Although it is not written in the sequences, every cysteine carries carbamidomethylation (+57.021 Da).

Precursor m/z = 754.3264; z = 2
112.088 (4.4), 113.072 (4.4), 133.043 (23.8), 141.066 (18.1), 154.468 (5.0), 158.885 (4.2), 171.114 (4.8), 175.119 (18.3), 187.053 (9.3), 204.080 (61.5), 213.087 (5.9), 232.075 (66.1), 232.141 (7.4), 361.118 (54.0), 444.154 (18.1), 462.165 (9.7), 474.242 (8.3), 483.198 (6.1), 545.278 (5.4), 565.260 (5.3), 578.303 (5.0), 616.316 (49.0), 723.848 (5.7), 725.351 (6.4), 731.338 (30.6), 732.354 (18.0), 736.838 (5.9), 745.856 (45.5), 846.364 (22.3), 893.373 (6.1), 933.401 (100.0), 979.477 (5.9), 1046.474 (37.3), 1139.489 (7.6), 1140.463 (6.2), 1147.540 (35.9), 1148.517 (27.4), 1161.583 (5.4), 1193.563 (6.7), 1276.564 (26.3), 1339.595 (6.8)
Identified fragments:
m/z 175.119: y1 +R
m/z 232.141: y2 +G
m/z 474.242: y4 +NQ
m/z 545.278: y5 +A
m/z 616.316: y6 +A
m/z 731.338: y7 +D
m/z 846.364: y8 +D
m/z 933.401: y9 +S
m/z 1046.474: y10 +L
m/z 1147.540: y11 +T
m/z 1276.564: y12 +E
m/z 232.075: b2 +CA
m/z 361.118: b3 +E
m/z 462.165: b4 +T
m/z 565.260: y11-H2O++
m/z 444.154: b4-H2O
m/z 133.043: a1
m/z 204.080: a2
m/z 112.088: imm(R-NH3)
Proposed sequence: CAETLSDDAANQGR (confidence 99%)
Elemental formula: C57H94N20O26S; Calculated monoisotopic mass: 1506.6369 Da; Matched intensity: 73%; Bonds covered: 11 of 13; Source protein: Uncharacterized protein (TGGT1_270220, S7WD62); Protein's organism: Toxoplasma gondii; Observed mass: 1506.638 Da

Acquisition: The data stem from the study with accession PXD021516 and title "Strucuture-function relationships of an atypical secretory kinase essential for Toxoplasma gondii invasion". Sample species: Toxoplasma gondii GT1. enzyme=trypsin. Spectra were acquired on Q Exactive Plus.